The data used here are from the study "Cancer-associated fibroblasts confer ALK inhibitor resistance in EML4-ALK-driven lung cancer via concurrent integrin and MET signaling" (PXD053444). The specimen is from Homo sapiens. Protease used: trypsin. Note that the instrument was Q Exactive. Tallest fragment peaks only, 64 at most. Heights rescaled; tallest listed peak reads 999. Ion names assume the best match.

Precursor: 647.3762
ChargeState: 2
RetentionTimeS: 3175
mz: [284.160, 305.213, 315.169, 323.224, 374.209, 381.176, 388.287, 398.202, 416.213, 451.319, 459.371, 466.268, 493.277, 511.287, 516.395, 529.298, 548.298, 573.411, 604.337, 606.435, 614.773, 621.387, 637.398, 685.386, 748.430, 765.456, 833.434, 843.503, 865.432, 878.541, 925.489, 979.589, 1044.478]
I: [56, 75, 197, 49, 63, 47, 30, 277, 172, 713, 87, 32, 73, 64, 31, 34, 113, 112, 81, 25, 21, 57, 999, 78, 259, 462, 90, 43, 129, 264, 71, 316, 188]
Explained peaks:
intact tag 305.213
b3 315.169
b4-H2O 398.202
b4 416.213
y1 451.319
b5-H2O 511.287
b5 529.298
y2 637.398
y3-NH3 748.430
y3 765.456
y4 878.541
y5 979.589
Top hit: NSLTLQWK[+304.2071]
Confidence: 99%
Mods: a TMTpro tag on K8 | Precursor mass error: -2.7 ppm | Share of listed intensity explained: 72% | Bond coverage: 5 of 7 | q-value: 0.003 | Source protein: Fibronectin type-III domain-containing protein 3A (FNDC3A, Q9Y2H6) | Location: 385-392 | Species: Homo sapiens | Measured neutral mass: 1292.738 Da | Order not shown by the fragments: N1-L3